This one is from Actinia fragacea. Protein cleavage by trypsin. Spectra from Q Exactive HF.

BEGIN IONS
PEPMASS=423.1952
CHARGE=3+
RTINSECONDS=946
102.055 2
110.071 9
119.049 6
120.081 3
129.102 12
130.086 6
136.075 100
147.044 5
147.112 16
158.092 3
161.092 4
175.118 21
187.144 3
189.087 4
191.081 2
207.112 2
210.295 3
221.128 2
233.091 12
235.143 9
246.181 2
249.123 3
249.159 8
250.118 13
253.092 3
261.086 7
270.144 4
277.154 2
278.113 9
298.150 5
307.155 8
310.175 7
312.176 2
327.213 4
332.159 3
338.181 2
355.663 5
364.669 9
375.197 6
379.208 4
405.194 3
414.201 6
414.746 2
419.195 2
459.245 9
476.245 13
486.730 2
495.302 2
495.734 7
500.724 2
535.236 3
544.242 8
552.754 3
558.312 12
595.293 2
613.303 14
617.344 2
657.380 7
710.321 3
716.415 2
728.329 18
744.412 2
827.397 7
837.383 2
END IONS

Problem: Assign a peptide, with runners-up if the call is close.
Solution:
1. YNYVDHTAER | 99%

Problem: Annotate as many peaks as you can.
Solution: 175.118 is y1 | 375.197 is y3 | 476.245 is y4 | 613.303 is y5 | 307.155 is y5²⁺ | 728.329 is y6 | 364.669 is y6²⁺ | 827.397 is y7 | 414.201 is y7²⁺ | 495.734 is y8²⁺ | 552.754 is y9²⁺ | 278.113 is b2 | 158.092 is y1-NH3 | 595.293 is y5-H2O | 298.150 is y5-H2O²⁺ | 710.321 is y6-H2O | 355.663 is y6-H2O²⁺ | 405.194 is y7-H2O²⁺ | 486.730 is y8-H2O²⁺ | 544.242 is y9-NH3²⁺ | 261.086 is b2-NH3 | 250.118 is a2 | 253.092 is int DH | 102.055 is E immonium | 110.071 is H immonium | 136.075 is Y immonium

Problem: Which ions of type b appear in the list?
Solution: b2.

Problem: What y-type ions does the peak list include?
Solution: y1, y3, y4, y5, y6, y7, y8 and y9.

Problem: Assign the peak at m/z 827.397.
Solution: Ion y7 is the peak at m/z 827.397: the last 7 residues (VDHTAER), charge 1+.